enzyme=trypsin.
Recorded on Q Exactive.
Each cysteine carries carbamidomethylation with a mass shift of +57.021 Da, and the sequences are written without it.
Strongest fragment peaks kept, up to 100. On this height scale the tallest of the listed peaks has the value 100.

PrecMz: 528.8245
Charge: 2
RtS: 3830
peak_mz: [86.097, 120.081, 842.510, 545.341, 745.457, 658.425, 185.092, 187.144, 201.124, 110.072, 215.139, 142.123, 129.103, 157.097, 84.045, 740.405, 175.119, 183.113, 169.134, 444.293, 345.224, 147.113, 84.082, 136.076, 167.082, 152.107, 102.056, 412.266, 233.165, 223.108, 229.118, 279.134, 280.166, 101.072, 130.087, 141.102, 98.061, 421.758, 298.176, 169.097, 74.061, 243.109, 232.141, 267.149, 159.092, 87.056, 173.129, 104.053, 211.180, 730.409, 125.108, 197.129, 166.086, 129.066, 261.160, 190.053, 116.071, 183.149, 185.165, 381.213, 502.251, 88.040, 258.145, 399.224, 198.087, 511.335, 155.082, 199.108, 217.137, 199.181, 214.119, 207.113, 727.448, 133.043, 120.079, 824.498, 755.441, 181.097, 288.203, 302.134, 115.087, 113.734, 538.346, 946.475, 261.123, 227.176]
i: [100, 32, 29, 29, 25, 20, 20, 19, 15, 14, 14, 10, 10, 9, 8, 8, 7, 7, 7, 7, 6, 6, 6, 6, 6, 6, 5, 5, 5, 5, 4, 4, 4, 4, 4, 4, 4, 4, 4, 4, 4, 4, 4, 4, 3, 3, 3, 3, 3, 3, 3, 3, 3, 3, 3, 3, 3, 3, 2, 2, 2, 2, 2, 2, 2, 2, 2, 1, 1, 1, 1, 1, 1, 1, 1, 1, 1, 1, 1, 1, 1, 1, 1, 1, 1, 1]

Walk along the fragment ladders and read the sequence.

The precursor m/z of 528.8245 at charge 2+ translates to a neutral mass of 1055.634 Da.

y ions, from the C-terminus, starting at water plus a proton (19.018):
y1 175.119: +156.101 = R
y2 232.141: +57.022 = G
y3 345.224: +113.083 = L/I
y4 444.293: +99.069 = V
y5 545.341: +101.048 = T
y6 658.425: +113.084 = L/I
y7 745.457: +87.032 = S
y8 842.510: +97.053 = P
Last y ion to MH+: 214.13 = tentatively L/I + T, order unknown

Reading from the N-terminal end, the b series starts at a proton (1.007):
b2 215.139: +214.132 = tentatively L/I + T, order unknown
b4 399.224: +184.085 = tentatively P + S, order unknown

These steps get as far as [gap 214.132]PSLTVLGR, leaving the gaps open. Any L could be I.

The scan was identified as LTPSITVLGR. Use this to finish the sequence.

214.132 Da is LT, whose residues add up to 214.132.
The peptide's calculated mass is 1055.634 Da.

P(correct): 99%
Interpreted peaks: {"immonium L/I": 86.097, "y8": 842.510, "y5": 545.341, "y7": 745.457, "y6": 658.425, "int. PS": 185.092, "a2": 187.144, "int. SI": 201.124, "b2": 215.139, "int. PS-28": 157.097, "y1": 175.119, "int. SI-18": 183.113, "y4": 444.293, "y3": 345.224, "int. PS-18": 167.082, "int. PSI-18": 280.166, "y8(2+)": 421.758, "int. PSI": 298.176, "immonium T": 74.061, "y2": 232.141, "int. SI-28": 173.129, "b2-18": 197.129, "b4-18": 381.213, "b4": 399.224, "int. TP": 199.108, "y7-18": 727.448, "y8-18": 824.498, "int. TP-18": 181.097}
Likely also present: RVGVVNDLGGQLLDK, 3+, precursor 528.30. Ions: y1 147.113, b4 412.266, b5 511.335, y7 730.409, b7 740.405